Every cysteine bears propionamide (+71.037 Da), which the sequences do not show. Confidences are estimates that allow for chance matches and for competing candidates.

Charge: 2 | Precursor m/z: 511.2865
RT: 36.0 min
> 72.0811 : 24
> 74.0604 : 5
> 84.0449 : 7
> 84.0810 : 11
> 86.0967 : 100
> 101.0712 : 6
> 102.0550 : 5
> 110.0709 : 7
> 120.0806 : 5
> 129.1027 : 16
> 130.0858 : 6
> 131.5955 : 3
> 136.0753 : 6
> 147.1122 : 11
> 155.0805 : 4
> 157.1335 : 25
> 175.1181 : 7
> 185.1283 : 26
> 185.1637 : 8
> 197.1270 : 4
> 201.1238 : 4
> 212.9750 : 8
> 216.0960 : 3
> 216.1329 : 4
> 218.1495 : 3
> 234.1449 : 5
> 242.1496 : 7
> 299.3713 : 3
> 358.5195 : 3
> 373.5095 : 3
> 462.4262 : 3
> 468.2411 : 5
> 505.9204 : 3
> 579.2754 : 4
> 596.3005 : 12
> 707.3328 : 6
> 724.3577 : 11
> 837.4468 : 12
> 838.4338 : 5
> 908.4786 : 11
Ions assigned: immonium Q-NH3 at 84.0449; immonium K-NH3 at 84.0810; immonium L/I at 86.0967; immonium Q at 101.0712; immonium F at 120.0806; y(1)-H2O at 129.1027; y(1)-NH3 at 130.0858; y(1) at 147.1122; a(2) at 157.1335; b(2) at 185.1283; int(QS) at 216.0960; y(2)-H2O at 216.1329; y(2) at 234.1449; int(LQ) at 242.1496; y(4) at 468.2411; y(5)-NH3 at 579.2754; y(5) at 596.3005; y(6)-NH3 at 707.3328; y(6) at 724.3577; y(7) at 837.4468; y(8) at 908.4786
Proposed sequence: IALQQSFSK
Estimated confidence: 0.99
Next best: none close
Modifications: none
Monoisotopic mass: 1020.5604 Da
Explained intensity: 73%
Neutral mass: 1020.558 Da

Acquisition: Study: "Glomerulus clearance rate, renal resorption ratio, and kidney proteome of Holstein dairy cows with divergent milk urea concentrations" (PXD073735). The sample material stems from Bos taurus. Experimental condition: strain: German Holstein; material: kidney cortex and medulla; medium: total mixed ration, 15% crude protein. Peptides were produced with trypsin as the protease. These spectra were measured on Q Exactive HF.